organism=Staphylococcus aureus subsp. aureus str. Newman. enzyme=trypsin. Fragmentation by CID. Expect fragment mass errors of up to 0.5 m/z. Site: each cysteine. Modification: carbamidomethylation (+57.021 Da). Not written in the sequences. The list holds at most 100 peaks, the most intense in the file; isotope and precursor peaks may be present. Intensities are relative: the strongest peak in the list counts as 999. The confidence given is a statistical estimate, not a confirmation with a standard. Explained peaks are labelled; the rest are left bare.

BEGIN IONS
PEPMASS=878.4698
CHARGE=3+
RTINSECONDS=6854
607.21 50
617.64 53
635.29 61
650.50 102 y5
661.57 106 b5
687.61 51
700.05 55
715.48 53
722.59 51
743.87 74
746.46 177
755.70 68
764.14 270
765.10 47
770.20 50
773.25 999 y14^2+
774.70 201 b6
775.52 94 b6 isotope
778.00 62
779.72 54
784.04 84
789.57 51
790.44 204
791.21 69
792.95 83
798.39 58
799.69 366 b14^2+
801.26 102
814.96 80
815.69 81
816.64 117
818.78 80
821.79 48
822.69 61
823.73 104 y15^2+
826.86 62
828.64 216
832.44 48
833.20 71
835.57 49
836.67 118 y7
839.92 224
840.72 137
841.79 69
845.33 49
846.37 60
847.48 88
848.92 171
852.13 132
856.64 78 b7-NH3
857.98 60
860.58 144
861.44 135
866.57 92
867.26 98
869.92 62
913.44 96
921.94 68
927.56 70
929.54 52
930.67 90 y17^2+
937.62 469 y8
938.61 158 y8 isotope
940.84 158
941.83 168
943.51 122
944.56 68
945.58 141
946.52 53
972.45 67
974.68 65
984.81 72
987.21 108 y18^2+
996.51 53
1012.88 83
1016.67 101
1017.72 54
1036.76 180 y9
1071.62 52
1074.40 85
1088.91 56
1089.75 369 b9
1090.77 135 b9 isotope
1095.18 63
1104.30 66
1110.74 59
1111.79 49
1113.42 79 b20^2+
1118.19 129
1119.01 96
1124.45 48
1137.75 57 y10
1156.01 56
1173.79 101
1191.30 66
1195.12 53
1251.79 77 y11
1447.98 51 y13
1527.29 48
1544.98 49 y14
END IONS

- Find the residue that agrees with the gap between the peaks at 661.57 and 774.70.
  A residue mass of 113.08, that of leucine or isoleucine (L/I), matches the observed gap of 113.13.

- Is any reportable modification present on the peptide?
  No modification to report.

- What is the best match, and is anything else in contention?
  {"RYDIIIVDTPPVNTVTDAQLYAR": "99%"}

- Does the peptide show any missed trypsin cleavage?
  The missed-cleavage count is 1, with no cut after R1.

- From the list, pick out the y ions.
  y5, y7, y8, y9, y10, y11, y13, y14, y15, y17 and y18.

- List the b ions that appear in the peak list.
  b5, b6, b9, b14 and b20.

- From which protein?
  non-specific protein-tyrosine kinase (capB, A0A0H3K5M2), residues 153 to 175.